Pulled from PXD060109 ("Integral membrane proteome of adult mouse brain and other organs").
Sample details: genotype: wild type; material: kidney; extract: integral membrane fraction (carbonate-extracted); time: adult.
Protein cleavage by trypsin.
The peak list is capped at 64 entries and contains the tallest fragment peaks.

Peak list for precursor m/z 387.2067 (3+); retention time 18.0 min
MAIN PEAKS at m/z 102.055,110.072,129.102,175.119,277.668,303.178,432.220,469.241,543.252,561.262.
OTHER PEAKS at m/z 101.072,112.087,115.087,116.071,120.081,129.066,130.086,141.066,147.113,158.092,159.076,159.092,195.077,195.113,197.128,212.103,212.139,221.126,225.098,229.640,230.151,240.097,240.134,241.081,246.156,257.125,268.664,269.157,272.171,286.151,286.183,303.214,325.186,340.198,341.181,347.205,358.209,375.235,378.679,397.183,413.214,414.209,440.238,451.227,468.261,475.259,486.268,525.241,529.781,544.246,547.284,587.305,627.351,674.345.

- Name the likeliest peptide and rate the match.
  TKQQIEEQR (confidence 0.99)

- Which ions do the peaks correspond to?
  101.072,immonium Q
102.055,immonium E
112.087,immonium R-NH3
158.092,y1-NH3
175.119,y1
212.139,b2-H2O
230.151,b2
257.125,internal QQ
286.151,y2-NH3
303.178,y2
340.198,b3-H2O
341.181,b3-NH3
358.209,b3
414.209,y3-H2O
432.220,y3
468.261,b4-H2O
469.241,b4-NH3
486.268,b4
529.781,y8^2+
543.252,y4-H2O
561.262,y4
674.345,y5

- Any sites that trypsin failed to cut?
  1 missed, following K2.

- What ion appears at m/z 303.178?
  The peak at m/z 303.178 comes from y2, that is, the last 2 residues (QR), charge 1+.

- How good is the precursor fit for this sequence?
  With a calculated m/z of 387.2070, the error comes to -0.9 ppm.

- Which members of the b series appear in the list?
  b2, b3 and b4.